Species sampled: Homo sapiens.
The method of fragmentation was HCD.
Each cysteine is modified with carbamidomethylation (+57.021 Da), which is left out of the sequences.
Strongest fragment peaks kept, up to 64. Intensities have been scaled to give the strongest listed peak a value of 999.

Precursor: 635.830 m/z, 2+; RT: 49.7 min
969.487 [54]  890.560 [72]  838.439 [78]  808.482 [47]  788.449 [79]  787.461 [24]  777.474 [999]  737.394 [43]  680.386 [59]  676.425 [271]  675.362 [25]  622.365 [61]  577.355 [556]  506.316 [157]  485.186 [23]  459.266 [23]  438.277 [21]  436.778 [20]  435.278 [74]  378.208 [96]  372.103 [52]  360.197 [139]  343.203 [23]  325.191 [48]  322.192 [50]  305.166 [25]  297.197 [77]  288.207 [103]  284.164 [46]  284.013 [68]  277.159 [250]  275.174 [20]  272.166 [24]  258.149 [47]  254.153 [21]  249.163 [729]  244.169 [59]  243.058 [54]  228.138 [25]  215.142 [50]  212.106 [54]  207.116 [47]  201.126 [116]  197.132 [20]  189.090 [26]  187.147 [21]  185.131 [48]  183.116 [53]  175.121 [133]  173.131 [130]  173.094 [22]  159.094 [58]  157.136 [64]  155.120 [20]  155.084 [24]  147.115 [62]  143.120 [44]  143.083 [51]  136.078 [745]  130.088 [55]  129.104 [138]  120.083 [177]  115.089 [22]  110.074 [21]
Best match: GCYLTVAAIFR - 90%
PTMs: only the fixed ones | Calculated monoisotopic mass: 1269.6540 Da | Matched intensity: 75% | Protein: Tubulin beta 8B (TUBB8B, A6NNZ2) | Position in protein: 308-318 | Taxon: Homo sapiens | Precursor neutral mass: 1269.645 Da
Fragment assignments: 115.089 [AA-CO internal]; 120.083 [F immonium]; 136.078 [Y immonium]; 143.083 [AA internal]; 157.136 [AI-CO internal]; 173.131 [TV-CO internal]; 175.121 [y1]; 183.116 [TV-H2O internal]; 185.131 [AI internal]; 187.147 [LT-CO internal]; 197.132 [LT-H2O internal]; 201.126 [TV internal]; 215.142 [LT internal]; 249.163 [YL-CO internal]; 254.153 [TVA-H2O internal]; 272.166 [TVA internal]; 277.159 [YL internal]; 305.166 [y2-NH3]; 322.192 [y2]; 343.203 [TVAA internal]; 360.197 [YLT-H2O internal]; 378.208 [YLT internal]; 435.278 [y3]; 436.778 [y8-H2O^2]; 506.316 [y4]; 577.355 [y5]; 676.425 [y6]; 777.474 [y7]; 890.560 [y8]